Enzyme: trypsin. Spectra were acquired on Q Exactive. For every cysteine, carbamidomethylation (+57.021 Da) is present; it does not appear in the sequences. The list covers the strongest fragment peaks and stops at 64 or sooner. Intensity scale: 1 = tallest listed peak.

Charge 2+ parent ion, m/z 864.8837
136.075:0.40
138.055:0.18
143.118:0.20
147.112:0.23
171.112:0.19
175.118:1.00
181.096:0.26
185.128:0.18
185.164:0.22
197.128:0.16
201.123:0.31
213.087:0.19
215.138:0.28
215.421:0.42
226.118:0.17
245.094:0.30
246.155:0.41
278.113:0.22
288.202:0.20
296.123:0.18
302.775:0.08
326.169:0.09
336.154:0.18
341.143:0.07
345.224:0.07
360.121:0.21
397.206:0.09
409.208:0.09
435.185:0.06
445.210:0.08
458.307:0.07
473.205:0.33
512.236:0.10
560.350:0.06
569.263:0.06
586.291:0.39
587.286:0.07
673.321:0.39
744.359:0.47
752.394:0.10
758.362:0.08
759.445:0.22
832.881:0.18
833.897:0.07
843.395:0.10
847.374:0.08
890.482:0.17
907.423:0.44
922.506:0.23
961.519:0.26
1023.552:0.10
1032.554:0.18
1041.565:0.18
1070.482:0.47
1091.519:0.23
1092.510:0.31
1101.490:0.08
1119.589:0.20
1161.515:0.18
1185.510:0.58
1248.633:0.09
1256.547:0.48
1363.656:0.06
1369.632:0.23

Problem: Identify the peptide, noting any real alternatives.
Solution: M[+15.9949]PDLADYYASPENAR (near certain)

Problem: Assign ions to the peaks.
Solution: 175.118: y1, 246.155: y2, 586.291: y5, 673.321: y6, 744.359: y7, 907.423: y8, 1070.482: y9, 1185.510: y10, 1256.547: y11, 1369.632: y12, 245.094: b2, 360.121: b3, 473.205: b4, 569.263: y5-NH3, 445.210: y8-H2O++, 181.096: b2-CH4SO, 296.123: b3-CH4SO, 409.208: b4-CH4SO, 832.881: parent-CH4SO++, 185.128: int. LA, 213.087: int. PD, 326.169: int. PDL, 341.143: int. PEN, 397.206: int. PDLA, 512.236: int. PDLAD, 136.075: Y immonium

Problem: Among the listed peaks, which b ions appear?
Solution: b2, b3 and b4.

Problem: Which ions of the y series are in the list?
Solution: y1, y2, y5, y6, y7, y8, y9, y10, y11 and y12.

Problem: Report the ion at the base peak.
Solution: m/z: 175.118 | Ion: y1 | Description: the last residue (R), charge 1+